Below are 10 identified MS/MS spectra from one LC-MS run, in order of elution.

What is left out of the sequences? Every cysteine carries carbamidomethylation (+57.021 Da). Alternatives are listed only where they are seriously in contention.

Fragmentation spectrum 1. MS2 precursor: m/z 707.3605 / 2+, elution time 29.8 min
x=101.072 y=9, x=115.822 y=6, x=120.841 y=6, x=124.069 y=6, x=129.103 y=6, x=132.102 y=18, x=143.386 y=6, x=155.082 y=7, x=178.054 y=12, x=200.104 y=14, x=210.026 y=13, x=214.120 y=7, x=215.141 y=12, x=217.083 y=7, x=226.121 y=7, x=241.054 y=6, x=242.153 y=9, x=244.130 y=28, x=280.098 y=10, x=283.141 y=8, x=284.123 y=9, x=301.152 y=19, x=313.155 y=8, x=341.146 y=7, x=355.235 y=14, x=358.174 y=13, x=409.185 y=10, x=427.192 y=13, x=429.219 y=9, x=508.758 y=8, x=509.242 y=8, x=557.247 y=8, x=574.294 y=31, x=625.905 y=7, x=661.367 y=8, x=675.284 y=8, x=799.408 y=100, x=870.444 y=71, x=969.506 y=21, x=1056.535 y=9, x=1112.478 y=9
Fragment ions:
799.408	y8
870.444	y9
574.294	y6
244.130	b3
969.506	y10
301.152	internal-VNS
427.192	b5-H2O
358.174	b4
1056.535	y11
101.072	Imm-Q
283.141	internal-QPG
214.120	internal-VN
341.146	b4-NH3
155.082	internal-PG
226.121	b3-H2O
Best match: SGVNSVAPQPGTGSR
Confidence in the match: very likely
Other possibilities: none

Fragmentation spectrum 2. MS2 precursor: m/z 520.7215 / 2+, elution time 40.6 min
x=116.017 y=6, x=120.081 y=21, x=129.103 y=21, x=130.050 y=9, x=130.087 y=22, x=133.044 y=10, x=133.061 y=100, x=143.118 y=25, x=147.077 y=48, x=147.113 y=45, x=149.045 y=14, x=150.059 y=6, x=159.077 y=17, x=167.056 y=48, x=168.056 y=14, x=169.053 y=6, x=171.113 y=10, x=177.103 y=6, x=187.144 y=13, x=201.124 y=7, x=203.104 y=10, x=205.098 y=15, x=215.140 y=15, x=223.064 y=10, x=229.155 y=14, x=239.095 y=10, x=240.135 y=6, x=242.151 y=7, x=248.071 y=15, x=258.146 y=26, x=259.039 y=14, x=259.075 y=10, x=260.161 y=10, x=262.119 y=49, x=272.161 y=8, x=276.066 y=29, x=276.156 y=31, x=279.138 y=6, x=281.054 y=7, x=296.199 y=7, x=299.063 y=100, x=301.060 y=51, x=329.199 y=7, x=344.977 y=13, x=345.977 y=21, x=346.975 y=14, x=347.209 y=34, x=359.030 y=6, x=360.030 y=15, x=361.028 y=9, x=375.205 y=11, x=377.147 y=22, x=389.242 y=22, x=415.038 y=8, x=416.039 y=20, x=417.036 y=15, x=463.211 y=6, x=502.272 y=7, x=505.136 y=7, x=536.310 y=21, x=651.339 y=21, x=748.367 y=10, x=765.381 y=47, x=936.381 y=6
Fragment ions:
765.381	y6
147.113	y1
276.156	y2
276.066	b2
258.146	y2-H2O
130.087	y1-NH3
389.242	y3
377.147	internal-NDF
536.310	y4
651.339	y5
120.081	Imm-F
129.103	y1-H2O
248.071	a2
133.044	Imm-C(cam)
505.136	b4
463.211	y7(2+)
Best match: DCNDFLEK
Confidence in the match: near certain
Other possibilities: none

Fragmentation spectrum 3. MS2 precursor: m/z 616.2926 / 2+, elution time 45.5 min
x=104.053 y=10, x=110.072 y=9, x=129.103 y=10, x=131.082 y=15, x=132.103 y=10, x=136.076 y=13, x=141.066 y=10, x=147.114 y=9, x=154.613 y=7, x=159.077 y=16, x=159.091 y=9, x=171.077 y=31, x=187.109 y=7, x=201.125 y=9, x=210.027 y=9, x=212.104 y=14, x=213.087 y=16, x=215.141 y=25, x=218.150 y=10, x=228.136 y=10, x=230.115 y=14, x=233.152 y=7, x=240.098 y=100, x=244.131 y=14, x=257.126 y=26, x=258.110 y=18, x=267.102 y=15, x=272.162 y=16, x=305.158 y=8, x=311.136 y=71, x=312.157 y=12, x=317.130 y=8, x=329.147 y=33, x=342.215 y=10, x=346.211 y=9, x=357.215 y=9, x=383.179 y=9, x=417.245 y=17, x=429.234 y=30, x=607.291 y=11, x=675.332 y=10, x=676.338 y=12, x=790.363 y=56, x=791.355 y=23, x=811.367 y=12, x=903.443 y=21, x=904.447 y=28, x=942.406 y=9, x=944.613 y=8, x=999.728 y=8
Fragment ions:
240.098	b3-H2O
311.136	b4-H2O
790.363	y7
329.147	b4
171.077	b2
903.443	y8
258.110	b3
417.245	y4
159.077	internal-AS
272.162	internal-SAL
131.082	internal-AS-CO
230.115	a3
607.291	prec-H2O(2+)
218.150	y2
129.103	y1-H2O
675.332	y6
141.066	internal-AS-H2O
201.125	y2-NH3
346.211	y3
147.114	y1
Best match: [+42.0106]-GASALDEEAQAK
Confidence in the match: near certain
Other possibilities: none

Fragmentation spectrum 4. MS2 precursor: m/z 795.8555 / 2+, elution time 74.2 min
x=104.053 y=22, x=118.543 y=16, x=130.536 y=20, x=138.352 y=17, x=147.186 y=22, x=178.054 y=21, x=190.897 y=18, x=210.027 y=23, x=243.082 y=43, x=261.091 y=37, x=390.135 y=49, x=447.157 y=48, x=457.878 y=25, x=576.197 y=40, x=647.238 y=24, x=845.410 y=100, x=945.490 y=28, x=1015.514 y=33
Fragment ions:
845.410	y9
390.135	b3
447.157	b4
243.082	b2-H2O
576.197	b5
261.091	b2
1015.514	y11
647.238	b6
104.053	Imm-M
Best match: [+42.0106]-SMEGEAVGADVEAAGR
Confidence in the match: very likely
Other possibilities: none

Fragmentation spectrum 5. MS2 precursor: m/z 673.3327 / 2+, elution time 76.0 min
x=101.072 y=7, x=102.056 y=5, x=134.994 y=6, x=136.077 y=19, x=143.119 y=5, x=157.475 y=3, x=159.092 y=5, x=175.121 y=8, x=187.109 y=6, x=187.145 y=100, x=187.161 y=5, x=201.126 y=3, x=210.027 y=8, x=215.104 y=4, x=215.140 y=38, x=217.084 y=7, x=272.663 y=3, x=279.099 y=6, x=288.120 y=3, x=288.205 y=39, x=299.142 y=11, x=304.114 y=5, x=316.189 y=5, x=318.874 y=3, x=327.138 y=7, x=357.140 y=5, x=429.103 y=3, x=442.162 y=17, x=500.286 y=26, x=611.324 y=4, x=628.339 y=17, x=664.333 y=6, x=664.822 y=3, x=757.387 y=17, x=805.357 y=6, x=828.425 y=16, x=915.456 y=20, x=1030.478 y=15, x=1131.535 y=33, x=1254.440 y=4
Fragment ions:
187.145	a2
288.205	y2
215.140	b2
1131.535	y10
500.286	y4
915.456	y8
628.339	y5
757.387	y6
828.425	y7
1030.478	y9
175.121	y1
217.084	internal-TD
101.072	Imm-Q
664.333	prec-H2O(2+)
102.056	Imm-E
304.114	internal-TDS
316.189	b3
611.324	y5-NH3
664.822	prec-NH3(2+)
288.120	internal-SAE
Best match: TLTDSAEQPDLR
Confidence in the match: near certain
Other possibilities: none

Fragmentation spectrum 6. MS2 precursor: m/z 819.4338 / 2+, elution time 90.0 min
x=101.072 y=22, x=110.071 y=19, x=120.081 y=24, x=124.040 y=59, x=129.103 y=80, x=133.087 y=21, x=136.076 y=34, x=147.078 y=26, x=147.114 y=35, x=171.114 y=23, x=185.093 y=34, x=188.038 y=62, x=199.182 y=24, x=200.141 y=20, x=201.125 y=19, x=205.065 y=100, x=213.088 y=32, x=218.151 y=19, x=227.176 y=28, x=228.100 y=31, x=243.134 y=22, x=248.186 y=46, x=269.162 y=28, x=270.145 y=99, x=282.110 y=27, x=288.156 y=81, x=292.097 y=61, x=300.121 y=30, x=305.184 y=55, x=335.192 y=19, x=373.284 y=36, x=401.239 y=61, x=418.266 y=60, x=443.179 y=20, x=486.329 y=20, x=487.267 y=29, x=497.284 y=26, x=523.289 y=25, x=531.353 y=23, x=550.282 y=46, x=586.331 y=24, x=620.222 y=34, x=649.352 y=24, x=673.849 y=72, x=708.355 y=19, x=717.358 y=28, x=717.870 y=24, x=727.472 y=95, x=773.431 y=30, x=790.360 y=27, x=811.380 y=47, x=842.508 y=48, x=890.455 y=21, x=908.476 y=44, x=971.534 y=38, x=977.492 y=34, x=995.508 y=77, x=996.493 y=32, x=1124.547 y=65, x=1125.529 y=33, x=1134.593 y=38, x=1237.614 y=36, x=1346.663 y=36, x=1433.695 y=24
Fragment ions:
270.145	b3-H2O
288.156	b3
129.103	y1-H2O
995.508	y11
1124.547	y12
401.239	b4
550.282	y6
908.476	y10
1237.614	y13
147.114	y1
977.492	y11-H2O
147.078	a2
649.352	y7
890.455	y10-H2O
335.192	y3
Best match: SSLLLESGTTVGSATSK
Confidence in the match: near certain
Other possibilities: none

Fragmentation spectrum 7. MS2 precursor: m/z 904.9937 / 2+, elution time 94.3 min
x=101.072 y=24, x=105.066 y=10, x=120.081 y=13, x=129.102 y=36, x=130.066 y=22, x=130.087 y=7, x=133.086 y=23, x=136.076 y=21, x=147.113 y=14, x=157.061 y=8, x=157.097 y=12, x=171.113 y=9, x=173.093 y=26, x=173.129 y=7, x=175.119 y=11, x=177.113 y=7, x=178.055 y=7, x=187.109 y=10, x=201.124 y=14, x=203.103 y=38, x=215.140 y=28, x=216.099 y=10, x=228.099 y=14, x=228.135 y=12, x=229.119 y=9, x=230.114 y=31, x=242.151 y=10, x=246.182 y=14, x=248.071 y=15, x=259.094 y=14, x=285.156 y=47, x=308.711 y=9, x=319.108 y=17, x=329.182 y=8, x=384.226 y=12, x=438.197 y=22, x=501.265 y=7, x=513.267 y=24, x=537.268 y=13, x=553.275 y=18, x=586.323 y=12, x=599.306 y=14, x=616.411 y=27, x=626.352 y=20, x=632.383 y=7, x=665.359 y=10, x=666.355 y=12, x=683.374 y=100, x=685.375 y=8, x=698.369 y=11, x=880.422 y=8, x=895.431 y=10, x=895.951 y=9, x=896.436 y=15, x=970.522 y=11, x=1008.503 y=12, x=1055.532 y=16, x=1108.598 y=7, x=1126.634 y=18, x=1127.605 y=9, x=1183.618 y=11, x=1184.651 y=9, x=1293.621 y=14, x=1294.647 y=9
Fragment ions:
683.374	y6
285.156	b3
129.102	a2
513.267	b5
101.072	Imm-Q
438.197	internal-PPQD
626.352	b6
1055.532	y10
246.182	y2
147.113	y1
537.268	internal-PPQDV
586.323	y5
157.097	b2
384.226	b4
970.522	b9
665.359	y6-H2O
1108.598	b11-H2O
130.087	y1-NH3
Best match: GVQVEIKTDGVPPQDVK
Confidence in the match: near certain
Other possibilities: none

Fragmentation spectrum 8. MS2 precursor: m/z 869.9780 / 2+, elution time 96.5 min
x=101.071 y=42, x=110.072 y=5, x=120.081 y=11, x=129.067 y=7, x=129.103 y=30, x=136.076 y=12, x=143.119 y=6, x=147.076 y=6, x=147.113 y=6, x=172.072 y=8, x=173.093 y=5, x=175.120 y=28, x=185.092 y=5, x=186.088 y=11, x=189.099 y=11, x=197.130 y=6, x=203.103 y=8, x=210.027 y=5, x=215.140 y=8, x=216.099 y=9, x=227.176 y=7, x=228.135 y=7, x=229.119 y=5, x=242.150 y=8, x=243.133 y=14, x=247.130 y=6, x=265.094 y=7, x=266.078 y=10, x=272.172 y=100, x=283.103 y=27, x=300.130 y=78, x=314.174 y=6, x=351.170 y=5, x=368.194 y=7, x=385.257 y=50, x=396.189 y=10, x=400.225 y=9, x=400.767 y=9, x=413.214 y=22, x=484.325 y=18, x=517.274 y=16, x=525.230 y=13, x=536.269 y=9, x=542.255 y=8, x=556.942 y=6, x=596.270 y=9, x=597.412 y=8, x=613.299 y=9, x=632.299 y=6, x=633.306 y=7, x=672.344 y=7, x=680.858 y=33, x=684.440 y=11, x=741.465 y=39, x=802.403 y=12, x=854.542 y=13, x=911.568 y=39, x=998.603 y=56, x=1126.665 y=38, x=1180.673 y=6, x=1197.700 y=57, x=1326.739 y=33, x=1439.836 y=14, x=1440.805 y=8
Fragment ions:
272.172	y2
300.130	b3
1197.700	y12
998.603	y10
385.257	y3
101.071	Imm-Q
911.568	y9
741.465	y7
1126.665	y11
1326.739	y13
175.120	y1
283.103	b3-NH3
413.214	b4
484.325	y4
243.133	internal-LE
1439.836	y14
525.230	b5-NH3
854.542	y8
186.088	internal-GQ
684.440	y6
396.189	b4-NH3
216.099	internal-QS
596.270	b6-NH3
613.299	b6
215.140	internal-LE-CO
172.072	b2
242.150	internal-QL
597.412	y5
542.255	b5
228.135	internal-GLG
314.174	internal-LEA
1180.673	y12-NH3
Best match: NGQLEAQSGLGSIVLPR
Confidence in the match: near certain
Other possibilities: none

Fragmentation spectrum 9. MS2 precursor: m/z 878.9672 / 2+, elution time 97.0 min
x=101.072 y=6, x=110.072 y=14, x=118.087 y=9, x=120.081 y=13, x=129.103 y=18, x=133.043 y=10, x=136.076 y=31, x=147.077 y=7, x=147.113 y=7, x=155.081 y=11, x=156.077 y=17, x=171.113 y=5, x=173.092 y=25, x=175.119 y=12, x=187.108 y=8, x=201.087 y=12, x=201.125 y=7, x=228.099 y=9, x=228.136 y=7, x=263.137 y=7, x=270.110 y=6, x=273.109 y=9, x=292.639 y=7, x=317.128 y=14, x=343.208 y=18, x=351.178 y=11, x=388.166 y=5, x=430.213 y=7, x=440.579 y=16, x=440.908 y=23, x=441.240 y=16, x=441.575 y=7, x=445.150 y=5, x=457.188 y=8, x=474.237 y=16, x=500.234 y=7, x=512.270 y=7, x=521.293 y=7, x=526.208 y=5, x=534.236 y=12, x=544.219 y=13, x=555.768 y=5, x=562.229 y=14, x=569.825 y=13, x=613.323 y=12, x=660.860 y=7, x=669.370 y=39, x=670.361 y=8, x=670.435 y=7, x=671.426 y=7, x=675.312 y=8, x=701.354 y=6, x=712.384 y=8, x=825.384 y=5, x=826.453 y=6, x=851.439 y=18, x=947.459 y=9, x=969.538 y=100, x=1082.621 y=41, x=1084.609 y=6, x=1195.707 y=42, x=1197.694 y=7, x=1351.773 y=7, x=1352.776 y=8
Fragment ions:
969.538	y9
1195.707	y11
1082.621	y10
343.208	y3
562.229	b6
317.128	internal-CGV
544.219	b6-H2O
175.119	y1
534.236	a6
133.043	Imm-C(cam)
228.099	b3-H2O
675.312	b7
430.213	internal-CGVI
147.077	a2
826.453	y16-H2O(2+)
445.150	b5-H2O
388.166	internal-ACGV
Best match: SSACGVILPSDLTLPAR
Confidence in the match: very likely
Other possibilities: none

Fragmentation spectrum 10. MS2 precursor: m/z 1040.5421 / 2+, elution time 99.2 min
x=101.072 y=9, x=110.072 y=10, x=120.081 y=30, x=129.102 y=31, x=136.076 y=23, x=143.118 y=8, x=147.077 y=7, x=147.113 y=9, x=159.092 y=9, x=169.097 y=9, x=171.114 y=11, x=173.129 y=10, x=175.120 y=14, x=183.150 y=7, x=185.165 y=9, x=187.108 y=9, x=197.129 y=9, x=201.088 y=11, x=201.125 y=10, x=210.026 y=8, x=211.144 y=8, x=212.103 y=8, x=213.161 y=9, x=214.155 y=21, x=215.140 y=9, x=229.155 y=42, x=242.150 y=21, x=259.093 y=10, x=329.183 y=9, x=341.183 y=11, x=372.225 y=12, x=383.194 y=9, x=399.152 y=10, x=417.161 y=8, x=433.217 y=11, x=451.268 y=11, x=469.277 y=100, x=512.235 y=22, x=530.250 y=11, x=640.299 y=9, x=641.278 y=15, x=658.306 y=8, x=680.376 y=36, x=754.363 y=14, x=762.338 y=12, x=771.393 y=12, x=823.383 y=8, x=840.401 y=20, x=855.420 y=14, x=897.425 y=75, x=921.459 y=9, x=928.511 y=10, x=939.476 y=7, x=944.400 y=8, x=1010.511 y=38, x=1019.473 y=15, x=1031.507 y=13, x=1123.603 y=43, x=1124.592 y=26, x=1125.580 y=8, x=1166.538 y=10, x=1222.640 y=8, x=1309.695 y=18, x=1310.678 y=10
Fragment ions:
469.277	y4
897.425	y8
1123.603	y10
1010.511	y9
680.376	y6
129.102	y1-H2O
512.235	b5-NH3
214.155	a2
242.150	b2
840.401	y7
1309.695	y12
641.278	b6-NH3
754.363	b7-NH3
771.393	b7
372.225	y3
201.088	internal-AE
451.268	y4-H2O
171.114	internal-LG
201.125	internal-LS
259.093	internal-EE
173.129	internal-LS-CO
101.072	a1
187.108	internal-SV
640.299	b6-H2O
147.113	y1
185.165	internal-VL-CO
169.097	internal-SV-H2O
213.161	internal-VL
383.194	b4-NH3
329.183	b3
212.103	internal-PN
143.118	internal-LG-CO
823.383	y7-NH3
417.161	internal-SAEE
658.306	b6
939.476	b9-H2O
Best match: QLSAEELSVLLGCPNPPQK
Confidence in the match: near certain
Other possibilities: none

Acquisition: The sample material stems from Marchantia polymorpha. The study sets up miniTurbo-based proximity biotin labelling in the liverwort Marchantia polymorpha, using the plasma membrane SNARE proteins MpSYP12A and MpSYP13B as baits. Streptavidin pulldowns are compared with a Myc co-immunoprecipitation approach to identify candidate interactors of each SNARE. Streptavidin or Myc-Trap pulldown, on-bead trypsin digestion, stage-tip desalting; nanoLC C18 (EASY-nLC) coupled to Q Exactive (Plus), DDA Top10/Top15 HCD. Enzyme: trypsin. Instrument = Q Exactive; fragmentation = HCD.